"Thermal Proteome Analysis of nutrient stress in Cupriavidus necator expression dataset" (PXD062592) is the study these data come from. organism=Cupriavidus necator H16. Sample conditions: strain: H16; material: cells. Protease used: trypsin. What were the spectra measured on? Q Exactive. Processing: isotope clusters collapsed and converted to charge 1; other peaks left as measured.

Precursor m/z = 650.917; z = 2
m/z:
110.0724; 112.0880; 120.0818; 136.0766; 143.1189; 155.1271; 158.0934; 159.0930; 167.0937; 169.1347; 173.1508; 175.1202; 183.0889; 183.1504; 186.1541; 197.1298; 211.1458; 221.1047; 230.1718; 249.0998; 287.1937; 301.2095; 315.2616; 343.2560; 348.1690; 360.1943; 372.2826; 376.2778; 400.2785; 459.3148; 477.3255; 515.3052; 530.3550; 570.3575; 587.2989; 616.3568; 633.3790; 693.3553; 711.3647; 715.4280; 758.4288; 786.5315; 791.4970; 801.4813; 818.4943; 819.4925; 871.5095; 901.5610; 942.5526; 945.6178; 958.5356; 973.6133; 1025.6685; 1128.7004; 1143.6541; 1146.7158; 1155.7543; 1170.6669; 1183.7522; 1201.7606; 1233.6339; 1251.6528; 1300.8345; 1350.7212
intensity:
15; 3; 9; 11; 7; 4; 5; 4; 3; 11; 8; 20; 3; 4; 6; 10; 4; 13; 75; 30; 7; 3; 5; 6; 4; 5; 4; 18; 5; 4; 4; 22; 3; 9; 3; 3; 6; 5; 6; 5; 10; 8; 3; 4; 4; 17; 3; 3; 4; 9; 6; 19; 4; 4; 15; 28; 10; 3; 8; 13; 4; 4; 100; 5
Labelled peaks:
- y5, 786.5315
- y6 +D, 901.5610
- b1 +[+229.1629]-G, 287.1937
- b2 +I, 400.2785
- b3 +D, 515.3052
- b4 +T, 616.3568
- b5 +K[+229.1629], 973.6133
- b7 +PL, 1183.7522
- a2, 372.2826
- a5, 945.6178
- a7, 1155.7543
- parent, 1300.8345
- cleaved tag, 230.1718
Sequence: [+229.1629]-GIDTK[+229.1629]PLV
Confidence: 0.85
Next best: anything else - 0.15
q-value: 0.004
Precursor neutral mass: 1299.819 Da
Residues the ladder does not order: P6-L7